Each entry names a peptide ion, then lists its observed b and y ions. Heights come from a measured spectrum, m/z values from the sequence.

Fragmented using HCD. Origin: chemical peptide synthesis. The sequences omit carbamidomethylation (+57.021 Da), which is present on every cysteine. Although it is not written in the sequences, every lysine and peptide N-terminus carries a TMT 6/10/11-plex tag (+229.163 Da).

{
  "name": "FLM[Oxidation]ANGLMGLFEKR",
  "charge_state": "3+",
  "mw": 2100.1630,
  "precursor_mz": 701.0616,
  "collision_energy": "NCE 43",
  "mz": [175.12, 266.69, 331.21, 377.24, 404.75, 461.29, 489.80, 490.32, 532.38, 555.32, 611.86, 637.36, 640.37, 661.42, 697.39, 708.40, 732.91, 808.49, 879.46, 921.57, 978.59, 992.54, 1109.63, 1279.74, 1393.78, 1464.82],
  "RelativeIntensity": [63.0, 60.0, 4.0, 100.0, 7.0, 4.0, 10.0, 60.0, 23.0, 8.0, 5.0, 13.0, 6.0, 9.0, 10.0, 4.0, 17.0, 10.0, 9.0, 4.0, 14.0, 3.0, 12.0, 4.0, 5.0, 2.0],
  "assignment": ["y1", "y2^2", "y3^2", "b1", "y4^2", "y5^2", "y6^2", "b2", "y2", "y7^2", "y8^2", "b3", "y9^2", "y3", "y10^2", "b4", "y11^2", "y4", "b6", "y5", "y6", "b7", "y7", "y9", "y10", "y11"]
}

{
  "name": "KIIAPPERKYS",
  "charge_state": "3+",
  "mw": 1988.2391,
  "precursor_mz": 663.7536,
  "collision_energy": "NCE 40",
  "mz": [294.22, 350.76, 391.74, 407.30, 442.82, 491.35, 504.79, 553.31, 587.43, 588.83, 626.37, 645.37, 682.44, 700.51, 701.92, 782.47, 813.60, 884.63, 1008.57, 1105.62, 1176.66, 1207.78, 1289.74, 1402.83],
  "RelativeIntensity": [37.0, 77.0, 23.0, 100.0, 73.0, 9.0, 4.0, 34.0, 49.0, 20.0, 16.0, 4.0, 14.0, 38.0, 7.0, 14.0, 36.0, 46.0, 10.0, 43.0, 20.0, 4.0, 14.0, 9.0],
  "assignment": ["b1^2", "b2^2", "y4^2", "b3^2", "b4^2", "b5^2", "y6^2", "y7^2", "b1", "y8^2", "y3", "y9^2", "b8^2", "b2", "y10^2", "y4", "b3", "b4", "y6", "y7", "y8", "b7", "y9", "y10"]
}

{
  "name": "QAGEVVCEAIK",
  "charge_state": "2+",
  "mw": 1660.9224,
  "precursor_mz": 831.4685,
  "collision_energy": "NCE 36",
  "mz": [358.23, 376.28, 429.27, 486.29, 489.36, 560.40, 615.33, 689.44, 714.40, 813.47, 849.47, 948.54, 973.50, 1047.61, 1102.54, 1173.58, 1176.65, 1233.67, 1286.66, 1304.71],
  "RelativeIntensity": [71.0, 100.0, 29.0, 11.0, 36.0, 42.0, 71.0, 17.0, 57.0, 49.0, 39.0, 35.0, 15.0, 19.0, 32.0, 35.0, 3.0, 25.0, 26.0, 37.0],
  "assignment": ["b1", "y1", "b2", "b3", "y2", "y3", "b4", "y4", "b5", "b6", "y5", "y6", "b7", "y7", "b8", "b9", "y8", "y9", "b10", "y10"]
}

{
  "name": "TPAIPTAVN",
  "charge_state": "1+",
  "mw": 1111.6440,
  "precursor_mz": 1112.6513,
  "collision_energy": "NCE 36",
  "mz": [133.06, 232.13, 303.17, 331.22, 428.27, 499.31, 501.27, 612.39, 614.35, 709.44, 810.49, 881.53, 980.60],
  "RelativeIntensity": [3.0, 2.0, 1.0, 51.0, 2.0, 100.0, 11.0, 50.0, 1.0, 1.0, 5.0, 5.0, 2.0],
  "assignment": ["y1", "y2", "y3", "b1", "b2", "b3", "y5", "b4", "y6", "b5", "b6", "b7", "b8"]
}

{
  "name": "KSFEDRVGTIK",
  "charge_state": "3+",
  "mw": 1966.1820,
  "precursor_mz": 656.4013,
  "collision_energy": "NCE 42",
  "mz": [294.22, 337.73, 376.28, 411.27, 451.80, 475.79, 489.36, 509.32, 533.30, 587.43, 611.35, 647.43, 674.46, 690.89, 739.92, 746.50, 796.46, 821.53, 902.60, 950.57, 1017.63, 1065.60, 1146.67, 1380.77],
  "RelativeIntensity": [4.0, 7.0, 95.0, 5.0, 100.0, 12.0, 25.0, 67.0, 61.0, 28.0, 24.0, 56.0, 11.0, 13.0, 5.0, 46.0, 7.0, 7.0, 17.0, 21.0, 4.0, 30.0, 4.0, 6.0],
  "assignment": ["b1^2", "b2^2", "y1", "b3^2", "y6^2", "b4^2", "y2", "y7^2", "b5^2", "b1", "b6^2", "y4", "b2", "y10^2", "b9^2", "y5", "b10^2", "b3", "y6", "b4", "y7", "b5", "y8", "y10"]
}

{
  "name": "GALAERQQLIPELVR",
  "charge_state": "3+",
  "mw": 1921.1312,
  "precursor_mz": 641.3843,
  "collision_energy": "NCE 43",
  "mz": [175.12, 274.19, 287.19, 307.19, 358.23, 387.27, 414.25, 471.31, 478.28, 516.31, 542.31, 598.85, 613.37, 626.38, 655.39, 671.39, 703.92, 726.45, 768.44, 782.96, 824.98, 827.49, 839.53, 874.52, 955.55, 967.59, 1083.61, 1095.65, 1196.69, 1309.78],
  "RelativeIntensity": [100.0, 9.0, 12.0, 4.0, 32.0, 36.0, 15.0, 45.0, 7.0, 5.0, 37.0, 50.0, 64.0, 7.0, 33.0, 27.0, 6.0, 16.0, 22.0, 1.0, 2.0, 3.0, 13.0, 2.0, 2.0, 8.0, 2.0, 8.0, 2.0, 2.0],
  "assignment": ["y1", "y2", "b1", "y5^2", "b2", "y3", "b6^2", "b3", "b7^2", "y4", "b8^2", "b9^2", "y5", "y10^2", "b10^2", "b5", "b11^2", "y6", "b12^2", "y13^2", "b13^2", "b6", "y7", "b14^2", "b7", "y8", "b8", "y9", "b9", "b10"]
}

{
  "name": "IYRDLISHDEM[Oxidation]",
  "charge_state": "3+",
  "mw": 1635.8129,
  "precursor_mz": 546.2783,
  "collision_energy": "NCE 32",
  "mz": [166.05, 295.10, 331.71, 343.25, 389.23, 410.12, 445.77, 502.31, 506.32, 545.83, 547.18, 614.36, 634.21, 671.87, 736.39, 747.30, 777.45, 860.38, 890.53, 1003.61, 1090.65],
  "RelativeIntensity": [24.0, 4.0, 3.0, 3.0, 11.0, 4.0, 4.0, 11.0, 2.0, 53.0, 2.0, 35.0, 5.0, 100.0, 35.0, 2.0, 2.0, 1.0, 2.0, 3.0, 7.0],
  "assignment": ["y1", "y2", "b3^2", "b1", "b4^2", "y3", "b5^2", "b6^2", "b2", "b7^2", "y4", "b8^2", "y5", "b9^2", "b10^2", "y6", "b4", "y7", "b5", "b6", "b7"]
}

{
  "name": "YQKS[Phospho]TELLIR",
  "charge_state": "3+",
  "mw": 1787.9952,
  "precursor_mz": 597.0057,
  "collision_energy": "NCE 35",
  "mz": [175.12, 288.20, 393.23, 401.29, 439.78, 514.37, 521.29, 638.32, 643.41, 694.86, 744.46, 751.41, 807.95],
  "RelativeIntensity": [100.0, 8.0, 19.0, 11.0, 18.0, 29.0, 8.0, 19.0, 8.0, 15.0, 18.0, 13.0, 4.0],
  "assignment": ["y1", "y2", "b1", "y3", "b3^2", "y4", "b2", "b6^2", "y5", "b7^2", "y6", "b8^2", "b9^2"]
}

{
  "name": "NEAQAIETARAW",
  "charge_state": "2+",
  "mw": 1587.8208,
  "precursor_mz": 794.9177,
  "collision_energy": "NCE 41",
  "mz": [205.10, 276.13, 344.21, 432.24, 473.26, 503.27, 544.29, 604.32, 657.35, 672.35, 733.36, 743.39, 846.45, 856.47, 917.48, 985.52, 1045.54, 1086.56, 1116.58, 1157.60, 1245.62],
  "RelativeIntensity": [17.0, 10.0, 37.0, 9.0, 65.0, 11.0, 52.0, 27.0, 6.0, 92.0, 9.0, 100.0, 7.0, 25.0, 12.0, 17.0, 6.0, 4.0, 17.0, 7.0, 17.0],
  "assignment": ["y1", "y2", "b1", "y3", "b2", "y4", "b3", "y5", "b10^2", "b4", "y6", "b5", "y7", "b6", "y8", "b7", "y9", "b8", "y10", "b9", "y11"]
}

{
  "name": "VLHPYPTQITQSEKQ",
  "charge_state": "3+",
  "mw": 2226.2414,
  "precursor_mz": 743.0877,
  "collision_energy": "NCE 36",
  "mz": [147.08, 290.19, 329.24, 338.72, 420.25, 442.32, 468.78, 504.33, 519.30, 579.38, 583.33, 633.38, 639.87, 676.43, 694.88, 720.41, 839.50, 848.47, 949.52, 1062.60, 1165.66, 1190.66, 1291.71, 1388.76],
  "RelativeIntensity": [3.0, 35.0, 31.0, 15.0, 31.0, 70.0, 2.0, 24.0, 6.0, 100.0, 10.0, 9.0, 2.0, 6.0, 2.0, 25.0, 23.0, 12.0, 27.0, 9.0, 1.0, 3.0, 2.0, 5.0],
  "assignment": ["y1", "b3^2", "b1", "b4^2", "b5^2", "b2", "b6^2", "y2", "b7^2", "b3", "b8^2", "y3", "b9^2", "b4", "y10^2", "y4", "b5", "y5", "y6", "y7", "b8", "y8", "y9", "y10"]
}

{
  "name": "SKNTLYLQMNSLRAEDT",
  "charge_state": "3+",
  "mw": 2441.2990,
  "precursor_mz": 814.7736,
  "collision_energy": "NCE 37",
  "mz": [120.07, 235.09, 317.20, 337.73, 394.76, 445.28, 501.82, 583.35, 591.27, 639.89, 703.92, 769.44, 788.50, 791.39, 826.47, 869.98, 889.55, 905.43, 926.52, 1002.63, 1036.47, 1164.53, 1277.62, 1440.68],
  "RelativeIntensity": [2.0, 2.0, 5.0, 4.0, 10.0, 68.0, 99.0, 100.0, 5.0, 42.0, 42.0, 11.0, 4.0, 6.0, 9.0, 5.0, 5.0, 11.0, 2.0, 9.0, 19.0, 18.0, 13.0, 10.0],
  "assignment": ["y1", "y2", "b1", "b2^2", "b3^2", "b4^2", "b5^2", "b6^2", "y5", "b7^2", "b8^2", "b9^2", "b3", "y7", "b10^2", "b11^2", "b4", "y8", "b12^2", "b5", "y9", "y10", "y11", "y12"]
}

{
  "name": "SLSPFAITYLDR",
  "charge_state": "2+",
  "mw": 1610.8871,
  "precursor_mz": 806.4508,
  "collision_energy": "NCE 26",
  "mz": [175.12, 317.20, 430.29, 517.32, 667.34, 761.44, 832.48, 945.56, 1046.61, 1095.58, 1182.62, 1209.67, 1295.70, 1322.76, 1437.78],
  "RelativeIntensity": [100.0, 25.0, 29.0, 64.0, 9.0, 6.0, 15.0, 24.0, 15.0, 59.0, 37.0, 8.0, 16.0, 5.0, 71.0],
  "assignment": ["y1", "b1", "b2", "b3", "y5", "b5", "b6", "b7", "b8", "y9", "y10", "b9", "y11", "b10", "b11"]
}